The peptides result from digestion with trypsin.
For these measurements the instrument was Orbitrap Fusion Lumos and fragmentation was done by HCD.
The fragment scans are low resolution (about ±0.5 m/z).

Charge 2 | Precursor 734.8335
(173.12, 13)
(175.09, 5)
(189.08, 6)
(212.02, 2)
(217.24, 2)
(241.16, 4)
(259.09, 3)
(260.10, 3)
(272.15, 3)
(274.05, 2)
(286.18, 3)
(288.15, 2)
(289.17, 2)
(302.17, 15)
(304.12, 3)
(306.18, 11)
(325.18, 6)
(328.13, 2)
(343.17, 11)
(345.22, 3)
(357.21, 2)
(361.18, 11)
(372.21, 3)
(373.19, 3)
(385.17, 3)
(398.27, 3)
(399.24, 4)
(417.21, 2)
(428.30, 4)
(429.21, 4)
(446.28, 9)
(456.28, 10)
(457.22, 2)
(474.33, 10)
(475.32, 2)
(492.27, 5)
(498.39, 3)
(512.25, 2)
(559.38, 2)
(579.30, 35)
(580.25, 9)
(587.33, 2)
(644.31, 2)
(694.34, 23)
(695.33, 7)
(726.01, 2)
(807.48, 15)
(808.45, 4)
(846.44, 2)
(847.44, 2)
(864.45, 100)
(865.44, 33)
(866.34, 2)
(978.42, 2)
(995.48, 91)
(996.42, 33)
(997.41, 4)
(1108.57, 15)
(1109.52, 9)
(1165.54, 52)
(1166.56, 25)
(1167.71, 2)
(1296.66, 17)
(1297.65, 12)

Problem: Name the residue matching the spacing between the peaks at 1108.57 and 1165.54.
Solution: The separation is 56.97, consistent with glycine (G) at residue mass 57.02.

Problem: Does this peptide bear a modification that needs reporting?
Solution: Negative.

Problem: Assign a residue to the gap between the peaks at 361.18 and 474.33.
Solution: Between the peaks lies a gap of 113.15, matching leucine or isoleucine (L/I), for which the residue mass is 113.08.

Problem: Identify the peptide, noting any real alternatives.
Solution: TAMGLMGLDSGEMR (0.99)

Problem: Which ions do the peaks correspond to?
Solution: 175.09 y(1), 306.18 y(2), 492.27 y(4), 579.30 y(5), 694.34 y(6), 807.48 y(7), 864.45 y(8), 995.48 y(9), 498.39 y(9)++, 1108.57 y(10), 1165.54 y(11), 1296.66 y(12), 173.12 b(2), 304.12 b(3), 361.18 b(4), 474.33 b(5), 288.15 y(2)-H2O, 289.17 y(2)-NH3, 417.21 y(3)-H2O, 846.44 y(8)-H2O, 847.44 y(8)-NH3, 978.42 y(9)-NH3, 286.18 b(3)-H2O, 343.17 b(4)-H2O, 456.28 b(5)-H2O, 587.33 b(6)-H2O, 644.31 b(7)-H2O, 446.28 a(5), 726.01 p-H2O++, 580.25 y(5) 13C, 695.33 y(6) 13C, 808.45 y(7) 13C, 865.44 y(8) 13C, 996.42 y(9) 13C, 1109.52 y(10) 13C, 1166.56 y(11) 13C, 1297.65 y(12) 13C

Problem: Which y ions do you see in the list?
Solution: y1, y2, y4, y5, y6, y7, y8, y9, y10, y11 and y12.

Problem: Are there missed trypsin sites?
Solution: Missed cleavages: none.

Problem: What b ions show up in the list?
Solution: b2, b3, b4 and b5.